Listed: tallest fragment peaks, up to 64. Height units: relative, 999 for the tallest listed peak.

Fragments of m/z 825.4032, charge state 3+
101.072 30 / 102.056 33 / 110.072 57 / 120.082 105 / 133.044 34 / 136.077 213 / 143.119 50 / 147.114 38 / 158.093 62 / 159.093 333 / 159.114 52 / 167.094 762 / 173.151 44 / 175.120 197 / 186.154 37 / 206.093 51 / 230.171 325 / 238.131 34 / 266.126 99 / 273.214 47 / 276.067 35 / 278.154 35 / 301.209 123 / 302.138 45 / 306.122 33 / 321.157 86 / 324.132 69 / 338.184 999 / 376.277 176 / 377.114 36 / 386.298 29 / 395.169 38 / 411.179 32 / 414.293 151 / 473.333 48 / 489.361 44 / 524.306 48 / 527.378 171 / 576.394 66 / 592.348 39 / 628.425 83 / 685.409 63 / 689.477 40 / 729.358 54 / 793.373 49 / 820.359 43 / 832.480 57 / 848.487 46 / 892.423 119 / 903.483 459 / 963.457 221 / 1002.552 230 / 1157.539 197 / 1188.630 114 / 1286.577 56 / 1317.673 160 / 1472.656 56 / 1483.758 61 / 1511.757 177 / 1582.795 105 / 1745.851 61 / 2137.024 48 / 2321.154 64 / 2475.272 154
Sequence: [+229.1629]-ALLTC[+57.0215]DVWEH[+57.0215]AYYIDYR
Estimated confidence: good, 90%
Close rivals: none found
Molecular formula: C111[13C]4H165N26[15N]O32S
Precursor mass error: -2.5 ppm
Share of listed intensity explained: 71%
From protein: Superoxide dismutase (sodA, Q0KE13)
Taxon: Cupriavidus necator
Order not shown by the fragments: C5-D6, Y13-D15
Peak annotations: 102.056 immonium E, 110.072 immonium H, 133.044 immonium C(cam), 136.077 immonium Y, 158.093 y1-NH3, 159.093 immonium W, 175.120 y1, 230.171 whole tag, 238.131 H[+57.0215]A-CO internal, 266.126 H[+57.0215]A internal, 273.214 a1, 276.067 C[+57.0215]D internal, 301.209 b1, 306.122 EH[+57.0215]-H2O internal, 321.157 y2-NH3, 324.132 EH[+57.0215] internal, 338.184 y2, 377.114 TC[+57.0215]D internal, 386.298 a2, 395.169 EH[+57.0215]A internal, 414.293 b2, 527.378 b3, 628.425 b4, 729.358 y5, 892.423 y6, 903.483 b6, 963.457 y7, 1002.552 b7, 1157.539 y8, 1188.630 b8, 1286.577 y9, 1317.673 b9, 1472.656 y10, 1483.758 a10, 1511.757 b10, 1582.795 b11, 1745.851 b12, 2137.024 b15

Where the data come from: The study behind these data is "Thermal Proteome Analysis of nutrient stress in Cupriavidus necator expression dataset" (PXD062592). The sample was taken from Cupriavidus necator H16. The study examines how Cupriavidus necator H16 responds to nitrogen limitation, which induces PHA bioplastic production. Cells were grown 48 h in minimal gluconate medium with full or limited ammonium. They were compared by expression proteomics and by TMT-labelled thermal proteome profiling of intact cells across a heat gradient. Sample details: strain: H16; material: cells. Proteolysis was carried out with trypsin. Tandem mass spectra were obtained on Q Exactive. Fragments with a clear isotope pattern were recalculated as singly charged ions.